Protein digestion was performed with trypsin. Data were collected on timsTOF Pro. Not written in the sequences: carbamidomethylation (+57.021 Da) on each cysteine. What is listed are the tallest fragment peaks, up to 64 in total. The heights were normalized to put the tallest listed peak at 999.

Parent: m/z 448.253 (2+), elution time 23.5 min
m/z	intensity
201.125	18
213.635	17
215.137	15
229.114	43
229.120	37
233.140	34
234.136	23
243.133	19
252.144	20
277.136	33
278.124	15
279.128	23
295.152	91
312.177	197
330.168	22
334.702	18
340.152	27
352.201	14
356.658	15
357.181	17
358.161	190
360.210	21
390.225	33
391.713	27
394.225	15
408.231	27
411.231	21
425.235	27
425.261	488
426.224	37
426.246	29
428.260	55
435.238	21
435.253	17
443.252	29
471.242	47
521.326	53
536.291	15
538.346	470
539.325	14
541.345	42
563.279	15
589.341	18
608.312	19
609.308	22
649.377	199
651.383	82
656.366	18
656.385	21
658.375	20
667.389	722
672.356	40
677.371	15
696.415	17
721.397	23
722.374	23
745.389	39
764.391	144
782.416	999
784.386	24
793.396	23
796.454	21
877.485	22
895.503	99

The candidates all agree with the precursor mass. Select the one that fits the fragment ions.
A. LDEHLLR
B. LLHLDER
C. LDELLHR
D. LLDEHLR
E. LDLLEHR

C (LDELLHR).

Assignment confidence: very strong
Fragment ions: 782.416: y_6+, 667.389: y_5+, 425.261: y_3+, 538.346: y_4+, 649.377: y_5-H2O+, 312.177: y_2+, 358.161: b_3+, 895.503: prec+, 295.152: y_2-NH3+, 521.326: y_4-NH3+, 471.242: b_4+, 229.120: b_2+, 443.252: a_4+, 408.231: y_3-NH3+, 340.152: b_3-H2O+, 391.713: y_6++, 721.397: b_6+, 330.168: a_3+, 243.133: int(EL), 201.125: a_2+, 215.137: int(EL-CO)